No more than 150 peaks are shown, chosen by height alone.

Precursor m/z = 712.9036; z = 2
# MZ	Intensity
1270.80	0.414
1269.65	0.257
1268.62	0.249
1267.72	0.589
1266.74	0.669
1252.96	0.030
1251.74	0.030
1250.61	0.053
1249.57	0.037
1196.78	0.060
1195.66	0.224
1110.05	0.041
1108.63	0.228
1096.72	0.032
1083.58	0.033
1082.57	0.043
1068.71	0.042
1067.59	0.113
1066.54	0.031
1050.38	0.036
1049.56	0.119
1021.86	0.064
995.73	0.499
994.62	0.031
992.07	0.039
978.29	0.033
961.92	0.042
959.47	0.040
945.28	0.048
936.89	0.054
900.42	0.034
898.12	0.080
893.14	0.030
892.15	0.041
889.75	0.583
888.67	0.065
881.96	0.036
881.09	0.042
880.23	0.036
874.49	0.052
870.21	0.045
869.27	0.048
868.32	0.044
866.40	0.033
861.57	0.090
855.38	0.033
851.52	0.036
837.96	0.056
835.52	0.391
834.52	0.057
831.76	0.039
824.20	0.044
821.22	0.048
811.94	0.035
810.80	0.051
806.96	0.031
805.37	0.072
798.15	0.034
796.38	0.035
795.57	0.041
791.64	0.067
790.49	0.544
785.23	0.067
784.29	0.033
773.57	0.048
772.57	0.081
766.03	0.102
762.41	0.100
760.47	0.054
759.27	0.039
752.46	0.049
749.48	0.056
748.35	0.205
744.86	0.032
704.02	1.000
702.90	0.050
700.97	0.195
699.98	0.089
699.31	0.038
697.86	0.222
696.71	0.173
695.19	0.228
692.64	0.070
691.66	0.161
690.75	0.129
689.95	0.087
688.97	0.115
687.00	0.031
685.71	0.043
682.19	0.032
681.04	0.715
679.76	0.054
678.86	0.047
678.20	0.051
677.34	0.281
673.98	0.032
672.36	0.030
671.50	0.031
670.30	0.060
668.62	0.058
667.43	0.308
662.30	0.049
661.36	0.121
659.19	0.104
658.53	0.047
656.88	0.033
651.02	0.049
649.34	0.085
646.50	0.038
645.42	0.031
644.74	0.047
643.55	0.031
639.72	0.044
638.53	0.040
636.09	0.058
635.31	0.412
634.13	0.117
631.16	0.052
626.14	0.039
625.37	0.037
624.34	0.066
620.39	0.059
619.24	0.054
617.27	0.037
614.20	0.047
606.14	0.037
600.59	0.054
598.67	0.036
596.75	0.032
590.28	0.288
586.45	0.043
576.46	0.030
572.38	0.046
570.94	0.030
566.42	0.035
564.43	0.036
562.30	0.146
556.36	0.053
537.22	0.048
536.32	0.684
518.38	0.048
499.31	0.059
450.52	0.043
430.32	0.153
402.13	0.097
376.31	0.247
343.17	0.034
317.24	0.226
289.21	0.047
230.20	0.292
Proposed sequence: [+229.1629]-SLC[+57.0215]SLVC[+57.0215]K[+229.1629]
Match confidence: 99%
Alternatives: none
Modifications: a TMT 6/10/11-plex tag on the N-terminus, carbamidomethylation on C3, carbamidomethylation on C7 and a TMT 6/10/11-plex tag on K8
Formula: C55[13C]8H111N13[15N]2O17S2
Calculated mass: 1423.7933 Da
Precursor error: -0.4 ppm
Share of listed intensity explained: 35%
Bond coverage: 7 of 7
Source protein: FGGY carbohydrate kinase domain-containing protein (FGGY, Q96C11)
Species: Homo sapiens
Neutral mass: 1423.793 Da
Peak labels:
  376.31 y1
  536.32 y2
  635.31 y3
  748.35 y4
  835.52 y5
  995.73 y6
  1108.63 y7
  317.24 b1
  430.32 b2
  590.28 b3
  677.34 b4
  790.49 b5
  1049.56 b7
  572.38 b3-H2O
  289.21 a1
  562.30 a3
  649.34 a4
  861.57 a6
  704.02 parent-H2O++
  537.22 y2 M+1
  678.20 b4 M+1
  749.48 y4 M+1
  791.64 b5 M+1
  1050.38 b7 M+1

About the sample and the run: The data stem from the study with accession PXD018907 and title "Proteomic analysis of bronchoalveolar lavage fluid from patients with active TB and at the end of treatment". Sampled organism(s): Homo sapiens. Exploratory study of the host proteome in bronchoalveolar lavage fluid supernatant from tuberculosis patients, comparing active pretreatment TB cases with clinically cured patients at the end of standard 6-month therapy (one of whom later relapsed). All ten patient samples were multiplexed in a single TMT 10-plex set and fractionated into 10 fractions before LC-MS. Sample conditions: material: bronchoalveolar lavage fluid supernatant; mixed groups: active TB pretreatment and end of treatment in one TMT set; extract: albumin and IgG depleted, C18 StageTip fractionated peptides; fraction: fraction 8. Proteolysis: trypsin. Precursors were fragmented using CID; instrument: Orbitrap Fusion Lumos. Fragment m/z values are accurate only to about 0.5.